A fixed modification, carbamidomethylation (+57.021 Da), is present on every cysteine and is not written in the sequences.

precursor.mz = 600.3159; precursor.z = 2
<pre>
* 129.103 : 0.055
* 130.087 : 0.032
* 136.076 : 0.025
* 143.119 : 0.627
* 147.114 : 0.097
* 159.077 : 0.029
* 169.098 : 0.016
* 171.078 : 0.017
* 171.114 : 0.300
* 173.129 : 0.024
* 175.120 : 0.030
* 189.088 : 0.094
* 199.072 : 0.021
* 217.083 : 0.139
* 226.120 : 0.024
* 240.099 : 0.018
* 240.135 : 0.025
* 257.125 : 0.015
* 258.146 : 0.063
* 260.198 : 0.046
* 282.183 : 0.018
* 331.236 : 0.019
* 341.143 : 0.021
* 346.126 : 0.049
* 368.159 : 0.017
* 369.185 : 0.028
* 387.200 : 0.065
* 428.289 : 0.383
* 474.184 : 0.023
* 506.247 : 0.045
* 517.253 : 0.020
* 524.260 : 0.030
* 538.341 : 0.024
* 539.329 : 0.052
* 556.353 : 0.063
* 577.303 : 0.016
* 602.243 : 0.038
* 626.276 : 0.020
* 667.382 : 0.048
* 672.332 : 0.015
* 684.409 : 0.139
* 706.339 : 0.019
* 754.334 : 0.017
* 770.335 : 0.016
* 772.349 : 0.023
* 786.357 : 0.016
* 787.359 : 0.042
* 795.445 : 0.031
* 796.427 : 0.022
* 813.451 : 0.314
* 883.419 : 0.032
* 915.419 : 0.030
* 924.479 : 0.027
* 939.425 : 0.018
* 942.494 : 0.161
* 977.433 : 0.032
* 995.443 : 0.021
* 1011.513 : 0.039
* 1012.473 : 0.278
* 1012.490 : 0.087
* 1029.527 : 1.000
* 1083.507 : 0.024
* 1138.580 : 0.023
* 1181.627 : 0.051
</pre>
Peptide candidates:
#1 AVSEEQQPALK [high]
Molecular formula: C51H86N14O19; Monoisotopic mass: 1198.6194 Da; Explained intensity: 77%; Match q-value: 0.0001; Organism: Homo sapiens; Order taken from the database: A1-V2
Peak labels:
m/z 1029.527: y9
m/z 143.119: a2
m/z 428.289: y4
m/z 813.451: y7
m/z 171.114: b2
m/z 942.494: y8
m/z 217.083: int. SE
m/z 684.409: y6
m/z 147.114: y1
m/z 189.088: int. SE-CO
m/z 556.353: y5
m/z 258.146: b3
m/z 129.103: y1-H2O
m/z 346.126: int. SEE
m/z 667.382: y6-NH3
m/z 260.198: y2
m/z 1011.513: y9-H2O
m/z 130.087: y1-NH3
m/z 795.445: y7-H2O
m/z 924.479: y8-H2O
m/z 240.135: b3-H2O
m/z 226.120: int. QP
m/z 474.184: int. SEEQ
m/z 772.349: b7
m/z 796.427: y7-NH3
m/z 199.072: int. SE-H2O
m/z 626.276: b6-H2O
m/z 331.236: y3
m/z 282.183: int. PAL
m/z 754.334: b7-H2O
m/z 169.098: int. PA
m/z 257.125: int. QQ

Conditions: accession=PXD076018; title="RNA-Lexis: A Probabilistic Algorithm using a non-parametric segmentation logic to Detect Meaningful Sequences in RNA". Source species: Homo sapiens. The enzyme used for digestion was trypsin. What were the spectra measured on? Orbitrap Exploris 480. Multiply charged fragments may be listed at their singly charged m/z, since the data were charge-deconvoluted.